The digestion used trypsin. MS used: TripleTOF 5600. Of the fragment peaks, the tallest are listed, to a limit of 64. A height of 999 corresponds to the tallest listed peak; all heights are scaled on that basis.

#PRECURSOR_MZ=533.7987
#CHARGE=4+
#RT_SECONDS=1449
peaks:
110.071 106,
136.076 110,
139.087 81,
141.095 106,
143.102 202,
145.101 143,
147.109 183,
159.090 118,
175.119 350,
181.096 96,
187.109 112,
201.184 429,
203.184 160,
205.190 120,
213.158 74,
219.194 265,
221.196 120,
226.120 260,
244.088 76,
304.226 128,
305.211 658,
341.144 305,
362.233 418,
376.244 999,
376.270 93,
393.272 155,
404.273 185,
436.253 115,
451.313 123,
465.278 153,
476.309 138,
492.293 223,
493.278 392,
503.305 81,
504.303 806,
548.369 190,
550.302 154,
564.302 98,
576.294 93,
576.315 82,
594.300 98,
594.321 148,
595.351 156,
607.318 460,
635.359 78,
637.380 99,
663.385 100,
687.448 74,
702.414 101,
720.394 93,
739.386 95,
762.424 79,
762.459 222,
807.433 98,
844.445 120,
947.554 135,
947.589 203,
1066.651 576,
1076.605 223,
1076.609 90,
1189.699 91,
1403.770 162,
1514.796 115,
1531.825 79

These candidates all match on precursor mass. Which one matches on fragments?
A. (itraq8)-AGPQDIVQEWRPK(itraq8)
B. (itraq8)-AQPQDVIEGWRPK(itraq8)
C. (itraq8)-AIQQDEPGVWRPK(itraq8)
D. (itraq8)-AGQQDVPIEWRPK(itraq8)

(itraq8)-AQPQDVIEGWRPK(itraq8), option B. Matched b and y fragment ions: 3 for A, 12 for B, 3 for C and 3 for D.

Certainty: 99%
Labelled peaks: imm. W (159.090), tag ion (305.211), int PQD (341.144), b1 (376.244), y1 (451.313), a2 (476.309), b2 (504.303), y2 (548.369), y7++ (595.351), y3-NH3 (687.448), y9++ (702.414), b5 (844.445), y5 (947.589), y6 (1076.609), y7 (1189.699), y9 (1403.770), y10-NH3 (1514.796), y10 (1531.825)